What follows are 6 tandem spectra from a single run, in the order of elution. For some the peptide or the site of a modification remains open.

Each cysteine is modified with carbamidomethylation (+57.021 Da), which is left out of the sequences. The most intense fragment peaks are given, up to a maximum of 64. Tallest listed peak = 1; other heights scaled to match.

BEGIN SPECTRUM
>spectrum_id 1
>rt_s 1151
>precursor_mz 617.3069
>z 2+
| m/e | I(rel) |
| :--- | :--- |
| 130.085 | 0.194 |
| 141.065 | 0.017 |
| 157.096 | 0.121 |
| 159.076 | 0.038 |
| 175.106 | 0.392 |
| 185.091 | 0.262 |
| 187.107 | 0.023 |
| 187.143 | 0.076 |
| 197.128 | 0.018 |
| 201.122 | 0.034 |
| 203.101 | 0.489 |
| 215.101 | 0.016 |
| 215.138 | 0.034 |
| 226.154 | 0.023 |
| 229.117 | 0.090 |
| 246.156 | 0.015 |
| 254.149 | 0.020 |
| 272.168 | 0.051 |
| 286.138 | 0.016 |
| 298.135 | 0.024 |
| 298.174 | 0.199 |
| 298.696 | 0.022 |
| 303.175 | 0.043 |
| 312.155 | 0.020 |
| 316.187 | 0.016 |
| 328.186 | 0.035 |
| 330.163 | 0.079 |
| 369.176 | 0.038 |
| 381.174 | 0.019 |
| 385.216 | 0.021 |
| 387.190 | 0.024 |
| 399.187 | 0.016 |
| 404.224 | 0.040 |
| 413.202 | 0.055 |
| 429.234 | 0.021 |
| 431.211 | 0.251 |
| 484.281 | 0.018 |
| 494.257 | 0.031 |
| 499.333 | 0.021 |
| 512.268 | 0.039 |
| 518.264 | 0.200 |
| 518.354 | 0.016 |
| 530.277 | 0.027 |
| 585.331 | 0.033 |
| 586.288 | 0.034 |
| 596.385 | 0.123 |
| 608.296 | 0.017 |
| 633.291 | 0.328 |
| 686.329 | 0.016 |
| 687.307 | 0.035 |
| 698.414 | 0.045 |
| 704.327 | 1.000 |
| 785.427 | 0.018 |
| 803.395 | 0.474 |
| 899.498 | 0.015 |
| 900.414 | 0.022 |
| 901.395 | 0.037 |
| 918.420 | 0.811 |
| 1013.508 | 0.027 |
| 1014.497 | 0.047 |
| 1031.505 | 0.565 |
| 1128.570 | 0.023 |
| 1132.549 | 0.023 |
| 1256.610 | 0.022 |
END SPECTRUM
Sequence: TTLDVADNTGAR (high)
Monoisotopic mass: 1232.5997 Da | Mass error: -0.4 ppm
Matched peaks:
| m/z | ion |
|---|---|
| 141.065 | internal TG-H2O |
| 159.076 | internal TG |
| 175.106 | a2 |
| 185.091 | b2-H2O |
| 187.107 | internal DV-CO |
| 187.143 | internal TL-CO |
| 197.128 | internal TL-H2O |
| 201.122 | internal LD-CO |
| 203.101 | b2 |
| 215.101 | internal DV |
| 215.138 | internal TL |
| 229.117 | internal LD |
| 246.156 | y2 |
| 286.138 | internal DVA |
| 298.174 | b3-H2O |
| 303.175 | y3 |
| 312.155 | internal TLD-H2O |
| 316.187 | b3 |
| 328.186 | internal LDV |
| 330.163 | internal TLD |
| 404.224 | y4 |
| 413.202 | b4-H2O |
| 429.234 | internal TLDV |
| 431.211 | b4 |
| 512.268 | b5-H2O |
| 518.264 | y5 |
| 530.277 | b5 |
| 608.296 | precursor-H2O^2 |
| 633.291 | y6 |
| 687.307 | y7-NH3 |
| 704.327 | y7 |
| 803.395 | y8 |
| 900.414 | y9-H2O |
| 901.395 | y9-NH3 |
| 918.420 | y9 |
| 1031.505 | y10 |
| 1132.549 | y11 |

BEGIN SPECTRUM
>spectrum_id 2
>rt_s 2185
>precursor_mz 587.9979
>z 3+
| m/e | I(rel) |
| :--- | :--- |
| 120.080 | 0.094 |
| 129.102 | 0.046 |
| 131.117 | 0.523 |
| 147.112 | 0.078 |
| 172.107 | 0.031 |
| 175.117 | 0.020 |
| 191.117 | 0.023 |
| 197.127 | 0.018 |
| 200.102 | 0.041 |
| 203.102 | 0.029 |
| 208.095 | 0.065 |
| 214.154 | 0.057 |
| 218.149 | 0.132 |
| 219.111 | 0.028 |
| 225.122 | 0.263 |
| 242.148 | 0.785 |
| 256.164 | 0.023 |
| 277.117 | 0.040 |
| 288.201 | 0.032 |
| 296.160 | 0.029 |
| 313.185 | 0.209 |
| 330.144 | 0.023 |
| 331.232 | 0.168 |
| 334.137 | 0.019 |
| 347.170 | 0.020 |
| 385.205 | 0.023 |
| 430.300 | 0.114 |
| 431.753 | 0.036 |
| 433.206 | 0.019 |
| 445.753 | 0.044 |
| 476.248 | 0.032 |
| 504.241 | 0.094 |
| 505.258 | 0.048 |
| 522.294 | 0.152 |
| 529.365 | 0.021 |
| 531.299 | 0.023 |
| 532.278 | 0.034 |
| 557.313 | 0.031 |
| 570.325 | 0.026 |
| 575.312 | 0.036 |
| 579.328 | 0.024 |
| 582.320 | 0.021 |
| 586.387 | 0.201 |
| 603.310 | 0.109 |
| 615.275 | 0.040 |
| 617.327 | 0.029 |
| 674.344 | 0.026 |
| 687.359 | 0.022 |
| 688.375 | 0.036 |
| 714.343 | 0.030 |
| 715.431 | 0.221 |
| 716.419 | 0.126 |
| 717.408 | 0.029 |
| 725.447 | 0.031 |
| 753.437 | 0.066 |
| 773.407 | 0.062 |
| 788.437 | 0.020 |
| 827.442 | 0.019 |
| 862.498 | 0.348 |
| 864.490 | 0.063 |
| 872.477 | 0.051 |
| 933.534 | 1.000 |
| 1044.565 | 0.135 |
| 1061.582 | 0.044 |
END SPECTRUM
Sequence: RLMGVPVHVNIEEIR (low)
Matched peaks:
| m/z | ion |
|---|---|
| 175.117 | y1 |
| 288.201 | y2 |
| 445.753 | b8^2 |
| 557.313 | b5 |
| 582.320 | precursor-NH3^3 |
| 725.447 | a7 |
| 753.437 | b7 |
| 773.407 | y6 |
| 872.477 | y7 |

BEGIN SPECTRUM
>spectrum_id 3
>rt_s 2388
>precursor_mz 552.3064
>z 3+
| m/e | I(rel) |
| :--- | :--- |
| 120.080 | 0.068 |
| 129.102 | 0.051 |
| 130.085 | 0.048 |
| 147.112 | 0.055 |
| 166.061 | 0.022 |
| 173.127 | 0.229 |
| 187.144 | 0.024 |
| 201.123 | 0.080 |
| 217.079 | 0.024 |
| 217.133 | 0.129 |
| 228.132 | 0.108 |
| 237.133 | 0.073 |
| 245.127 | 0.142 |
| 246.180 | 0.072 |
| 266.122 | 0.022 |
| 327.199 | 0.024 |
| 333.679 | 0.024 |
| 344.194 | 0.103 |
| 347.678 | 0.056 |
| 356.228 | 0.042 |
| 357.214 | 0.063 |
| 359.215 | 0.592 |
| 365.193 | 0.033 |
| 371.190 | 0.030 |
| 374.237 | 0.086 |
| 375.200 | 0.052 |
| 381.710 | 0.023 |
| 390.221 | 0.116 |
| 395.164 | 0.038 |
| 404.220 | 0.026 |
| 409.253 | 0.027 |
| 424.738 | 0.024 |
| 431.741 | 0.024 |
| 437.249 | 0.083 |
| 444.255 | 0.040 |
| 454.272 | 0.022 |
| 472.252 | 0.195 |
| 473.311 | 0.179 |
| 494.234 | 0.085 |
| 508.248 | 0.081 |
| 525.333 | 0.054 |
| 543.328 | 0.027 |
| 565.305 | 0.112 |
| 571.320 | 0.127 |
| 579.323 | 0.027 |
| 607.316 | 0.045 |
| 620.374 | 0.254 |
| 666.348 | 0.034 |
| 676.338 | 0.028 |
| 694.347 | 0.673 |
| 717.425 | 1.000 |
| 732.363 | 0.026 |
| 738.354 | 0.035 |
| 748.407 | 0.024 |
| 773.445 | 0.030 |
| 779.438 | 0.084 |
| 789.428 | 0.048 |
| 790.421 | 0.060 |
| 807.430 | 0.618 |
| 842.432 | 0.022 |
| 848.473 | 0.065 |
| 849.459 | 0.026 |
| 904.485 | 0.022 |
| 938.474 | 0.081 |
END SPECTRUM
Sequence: no peptide assigned

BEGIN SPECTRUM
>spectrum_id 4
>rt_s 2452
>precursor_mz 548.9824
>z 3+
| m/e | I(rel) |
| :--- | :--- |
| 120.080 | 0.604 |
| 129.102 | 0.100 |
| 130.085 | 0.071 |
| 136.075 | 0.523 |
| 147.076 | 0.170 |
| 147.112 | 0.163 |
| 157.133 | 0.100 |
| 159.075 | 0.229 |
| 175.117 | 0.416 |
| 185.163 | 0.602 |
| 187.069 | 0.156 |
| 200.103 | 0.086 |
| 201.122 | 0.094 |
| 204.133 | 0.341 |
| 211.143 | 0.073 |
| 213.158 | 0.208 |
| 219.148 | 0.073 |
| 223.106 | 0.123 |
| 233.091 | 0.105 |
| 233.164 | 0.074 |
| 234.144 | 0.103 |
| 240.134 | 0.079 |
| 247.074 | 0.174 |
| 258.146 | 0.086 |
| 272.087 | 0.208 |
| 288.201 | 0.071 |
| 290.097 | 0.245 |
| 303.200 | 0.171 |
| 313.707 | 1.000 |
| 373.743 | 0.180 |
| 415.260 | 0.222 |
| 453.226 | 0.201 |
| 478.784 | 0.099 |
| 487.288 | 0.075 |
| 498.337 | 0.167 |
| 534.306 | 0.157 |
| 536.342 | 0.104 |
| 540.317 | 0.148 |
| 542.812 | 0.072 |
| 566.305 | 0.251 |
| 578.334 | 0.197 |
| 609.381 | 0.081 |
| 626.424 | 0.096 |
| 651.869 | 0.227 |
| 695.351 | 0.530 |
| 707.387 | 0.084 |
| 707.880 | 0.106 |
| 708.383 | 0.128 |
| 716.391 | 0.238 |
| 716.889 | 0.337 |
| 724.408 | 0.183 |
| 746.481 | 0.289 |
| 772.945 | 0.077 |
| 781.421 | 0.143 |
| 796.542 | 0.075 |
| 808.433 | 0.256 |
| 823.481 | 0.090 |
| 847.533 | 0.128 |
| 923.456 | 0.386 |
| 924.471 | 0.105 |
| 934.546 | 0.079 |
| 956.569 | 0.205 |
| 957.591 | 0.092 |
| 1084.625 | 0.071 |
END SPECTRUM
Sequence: VIEFAQCGLKPLLR as its M+1 isotope (high)
Monoisotopic mass: 1642.9229 Da
Matched peaks:
| m/z | ion |
|---|---|
| 120.080 | F immonium |
| 175.117 | y1 |
| 185.163 | a2 |
| 213.158 | b2 |
| 288.201 | y2 |
| 478.784 | y8^2 |
| 498.337 | y4 |
| 534.306 | y9-NH3^2 |
| 542.812 | y9^2 |
| 578.334 | y10^2 |
| 626.424 | y5 |
| 651.869 | y11^2 |
| 707.387 | y12-H2O^2 |
| 707.880 | y12-NH3^2 |
| 708.383 | y12-NH3^2 isotope |
| 716.391 | y12^2 |
| 716.889 | y12^2 isotope |
| 796.542 | y7 |
| 956.569 | y8 |
| 1084.625 | y9 |

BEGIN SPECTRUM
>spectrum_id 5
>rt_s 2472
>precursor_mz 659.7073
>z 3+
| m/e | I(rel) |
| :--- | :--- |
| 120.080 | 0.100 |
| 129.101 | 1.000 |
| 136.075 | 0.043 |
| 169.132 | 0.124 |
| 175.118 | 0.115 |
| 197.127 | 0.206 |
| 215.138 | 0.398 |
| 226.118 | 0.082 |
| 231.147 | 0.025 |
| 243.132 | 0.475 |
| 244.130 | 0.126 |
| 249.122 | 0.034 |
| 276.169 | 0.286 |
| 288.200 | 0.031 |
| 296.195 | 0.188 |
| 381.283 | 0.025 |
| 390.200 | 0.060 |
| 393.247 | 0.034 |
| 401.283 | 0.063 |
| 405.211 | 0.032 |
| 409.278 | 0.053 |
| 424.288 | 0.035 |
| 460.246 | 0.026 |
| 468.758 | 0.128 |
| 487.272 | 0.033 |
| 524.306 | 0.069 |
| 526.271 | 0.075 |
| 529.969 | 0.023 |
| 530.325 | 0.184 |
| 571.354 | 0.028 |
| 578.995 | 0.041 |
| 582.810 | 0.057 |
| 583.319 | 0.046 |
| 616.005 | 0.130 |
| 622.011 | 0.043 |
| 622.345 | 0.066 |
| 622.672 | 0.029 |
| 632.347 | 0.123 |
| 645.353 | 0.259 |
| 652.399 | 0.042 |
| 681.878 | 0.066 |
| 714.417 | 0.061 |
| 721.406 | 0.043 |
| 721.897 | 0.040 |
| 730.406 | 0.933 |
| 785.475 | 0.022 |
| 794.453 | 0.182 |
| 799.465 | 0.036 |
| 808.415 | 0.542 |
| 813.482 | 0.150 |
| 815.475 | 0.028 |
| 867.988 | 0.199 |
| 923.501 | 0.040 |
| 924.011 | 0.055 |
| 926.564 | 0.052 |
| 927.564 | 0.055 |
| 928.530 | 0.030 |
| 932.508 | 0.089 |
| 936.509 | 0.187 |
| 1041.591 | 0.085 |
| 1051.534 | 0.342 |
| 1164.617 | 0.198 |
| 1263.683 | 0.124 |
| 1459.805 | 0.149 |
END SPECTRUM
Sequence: IEFKPVVIDKYDE[Methyl]IVR (low); IEFKPVVIDKYDEIVR[Methyl] (very low)
The doubt is over which residue is modified.
Matched peaks, taking the likeliest candidate:
| m/z | ion |
|---|---|
| 120.080 | F immonium |
| 136.075 | Y immonium |
| 169.132 | internal PV-CO |
| 175.118 | y1 |
| 197.127 | internal PV |
| 215.138 | a2 |
| 243.132 | b2 |
| 244.130 | internal DK |
| 276.169 | internal FK |
| 296.195 | internal PVV |
| 390.200 | b3 |
| 405.211 | internal EFK |
| 409.278 | internal PVVI |
| 424.288 | internal KPVV |
| 460.246 | y7-NH3^2 |
| 468.758 | y7^2 |
| 524.306 | internal PVVID |
| 526.271 | y8^2 |
| 529.969 | y13^3 |
| 530.325 | y4 |
| 578.995 | y14^3 |
| 582.810 | y9^2 |
| 622.011 | y15^3 |
| 622.345 | y15^3 isotope |
| 632.347 | y10^2 |
| 645.353 | y5 |
| 652.399 | internal PVVIDK |
| 681.878 | y11^2 |
| 714.417 | b6 |
| 721.406 | y12-H2O^2 |
| 721.897 | y12-NH3^2 |
| 730.406 | y12^2 |
| 794.453 | y13^2 |
| 808.415 | y6 |
| 813.482 | b7 |
| 867.988 | y14^2 |
| 923.501 | y15-H2O^2 |
| 924.011 | y15-H2O^2 isotope |
| 926.564 | b8 |
| 927.564 | b8 isotope |
| 932.508 | y15^2 |
| 936.509 | y7 |
| 1041.591 | b9 |
| 1051.534 | y8 |
| 1164.617 | y9 |
| 1263.683 | y10 |
| 1459.805 | y12 |

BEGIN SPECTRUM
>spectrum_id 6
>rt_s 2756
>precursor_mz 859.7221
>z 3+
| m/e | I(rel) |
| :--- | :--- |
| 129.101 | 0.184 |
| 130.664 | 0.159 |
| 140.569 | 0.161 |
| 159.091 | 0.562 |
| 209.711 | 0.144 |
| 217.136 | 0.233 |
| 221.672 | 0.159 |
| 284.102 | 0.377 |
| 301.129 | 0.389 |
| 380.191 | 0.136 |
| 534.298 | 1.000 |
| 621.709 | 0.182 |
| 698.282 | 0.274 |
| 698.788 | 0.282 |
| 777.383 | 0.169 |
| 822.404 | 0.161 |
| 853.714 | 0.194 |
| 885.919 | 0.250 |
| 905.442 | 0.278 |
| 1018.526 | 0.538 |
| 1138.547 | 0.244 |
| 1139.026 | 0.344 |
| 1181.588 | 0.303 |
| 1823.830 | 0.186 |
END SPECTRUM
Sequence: WNMGWMHDSLHYIQQDPVYR as its M+1 isotope (fairly high)
Monoisotopic mass: 2575.1525 Da
Matched peaks:
| m/z | ion |
|---|---|
| 159.091 | W immonium |
| 284.102 | b2-NH3 |
| 301.129 | b2 |
| 380.191 | y6-H2O^2 |
| 534.298 | y4 |
| 698.282 | b11^2 |
| 698.788 | b11^2 isotope |
| 777.383 | y6 |
| 853.714 | precursor-NH3^3 |
| 885.919 | y14^2 |
| 905.442 | y7 |
| 1018.526 | y8 |
| 1181.588 | y9 |

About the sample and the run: The peptides come from proteins digested with trypsin. For these measurements the instrument was Orbitrap Exploris 480 and fragmentation was done by HCD.